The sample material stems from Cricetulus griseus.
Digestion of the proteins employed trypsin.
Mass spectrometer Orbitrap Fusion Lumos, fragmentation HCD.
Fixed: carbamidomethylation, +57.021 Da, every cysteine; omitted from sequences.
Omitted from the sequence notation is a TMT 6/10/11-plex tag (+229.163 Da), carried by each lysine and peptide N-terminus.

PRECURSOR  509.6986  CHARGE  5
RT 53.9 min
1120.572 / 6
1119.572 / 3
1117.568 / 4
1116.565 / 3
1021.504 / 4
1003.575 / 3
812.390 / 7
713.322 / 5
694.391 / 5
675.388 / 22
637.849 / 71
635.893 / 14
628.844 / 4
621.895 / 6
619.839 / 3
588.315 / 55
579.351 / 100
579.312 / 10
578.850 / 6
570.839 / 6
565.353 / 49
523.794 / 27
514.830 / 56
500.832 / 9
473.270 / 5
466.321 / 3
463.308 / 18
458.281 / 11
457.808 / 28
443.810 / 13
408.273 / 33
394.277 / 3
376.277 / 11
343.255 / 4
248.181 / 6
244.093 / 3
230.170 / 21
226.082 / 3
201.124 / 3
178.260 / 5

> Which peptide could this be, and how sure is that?
* IDKVNEIVETNRPDSK, probability 0.99

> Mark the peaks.
y1 = 376.28 | y2 = 463.31 | y4 = 675.39 | y6++ = 473.27 | y7++ = 523.79 | y8++ = 588.32 | y9++ = 637.85 | y10++ = 694.39 | b1 = 343.26 | b2 = 458.28 | b3++ = 408.27 | b4++ = 457.81 | b5++ = 514.83 | b6++ = 579.35 | b7++ = 635.89 | y8-H2O++ = 579.31 | y9-H2O++ = 628.84 | b6-NH3++ = 570.84 | int NE-H2O = 226.08 | int NE = 244.09 | whole tag = 230.17

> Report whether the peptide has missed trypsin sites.
1, C-terminal to K3.

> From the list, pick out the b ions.
b1, b2, b3, b4, b5, b6 and b7.

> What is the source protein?
26S proteasome non-ATPase regulatory subunit 6 (Psmd6, G3HIS0), residues 347 to 362.